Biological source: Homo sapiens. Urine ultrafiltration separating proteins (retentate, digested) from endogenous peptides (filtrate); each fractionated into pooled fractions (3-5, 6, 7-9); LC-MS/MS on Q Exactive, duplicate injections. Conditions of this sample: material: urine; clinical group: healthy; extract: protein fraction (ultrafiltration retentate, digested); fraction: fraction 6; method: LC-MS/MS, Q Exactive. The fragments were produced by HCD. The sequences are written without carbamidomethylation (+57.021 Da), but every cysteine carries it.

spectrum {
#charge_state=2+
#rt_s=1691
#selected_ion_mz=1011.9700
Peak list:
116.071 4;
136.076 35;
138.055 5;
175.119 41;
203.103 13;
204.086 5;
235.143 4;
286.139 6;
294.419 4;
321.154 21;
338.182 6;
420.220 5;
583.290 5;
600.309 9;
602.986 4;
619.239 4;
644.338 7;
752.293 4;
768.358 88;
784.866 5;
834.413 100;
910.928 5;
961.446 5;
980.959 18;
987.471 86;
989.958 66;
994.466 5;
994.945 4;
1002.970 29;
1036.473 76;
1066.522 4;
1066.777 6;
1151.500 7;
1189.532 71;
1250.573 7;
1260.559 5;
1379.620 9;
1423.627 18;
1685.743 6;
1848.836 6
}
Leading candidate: TTIGDREVDSDAYYVYR
Reliability: 0.99
Theoretical neutral mass: 2021.9330 Da; Error: -3.8 ppm; Bond coverage: 12 of 16; Taxon: Homo sapiens; Observed mass: 2021.925 Da; Order taken from the database: I3-D5, S10-D11, Y14-V15
Matched peaks:
834.413,y6
768.358,y12²⁺
987.471,b9
1036.473,y8
1189.532,b11
175.119,y1
136.076,imm. Y
1002.970,p-H2O²⁺
321.154,y2-NH3
1423.627,b13
203.103,b2
1379.620,y11
600.309,y4
1250.573,y10
1151.500,y9
644.338,b6
286.139,int. IGD
338.182,y2
1848.836,b16
1685.743,b15
961.446,y16²⁺
910.928,y15²⁺
1260.559,b12
420.220,y3-NH3
583.290,y4-NH3